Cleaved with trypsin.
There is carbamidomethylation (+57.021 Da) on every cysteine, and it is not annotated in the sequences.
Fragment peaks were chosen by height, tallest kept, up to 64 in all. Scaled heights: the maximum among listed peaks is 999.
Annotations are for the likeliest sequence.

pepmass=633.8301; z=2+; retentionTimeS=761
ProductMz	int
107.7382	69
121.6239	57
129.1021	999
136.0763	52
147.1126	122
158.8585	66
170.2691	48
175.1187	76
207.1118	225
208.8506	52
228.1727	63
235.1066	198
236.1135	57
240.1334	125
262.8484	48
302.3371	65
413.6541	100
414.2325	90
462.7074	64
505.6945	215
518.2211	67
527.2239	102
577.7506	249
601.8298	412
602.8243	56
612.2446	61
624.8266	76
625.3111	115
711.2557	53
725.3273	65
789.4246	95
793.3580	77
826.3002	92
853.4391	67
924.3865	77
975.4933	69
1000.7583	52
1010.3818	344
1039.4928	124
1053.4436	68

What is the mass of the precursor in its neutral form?
1265.646 Da; that is (m/z − 1.00728) times 2.

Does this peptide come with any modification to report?
Yes. Mods: oxidation on M9.

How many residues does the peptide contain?
It has 11 residues.

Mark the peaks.
147.1126 = y1 +K; 612.2446 = y5; 725.3273 = y6 +L; 853.4391 = y7 +K; 1039.4928 = y9 +AD; 228.1727 = b2 +KV; 414.2325 = b4 +AD; 129.1021 = y1-H2O; 789.4246 = y7-CH4SO; 975.4933 = y9-CH4SO; 601.8298 = p-CH4SO²⁺; 624.8266 = p-H2O²⁺; 625.3111 = p-NH3²⁺

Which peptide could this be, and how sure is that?
#1 KVADKLTGM[Oxidation]CK (prob. 99%)

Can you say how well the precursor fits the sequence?
Expected m/z 633.8309; deviation -1.2 ppm.

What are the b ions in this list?
b2 and b4.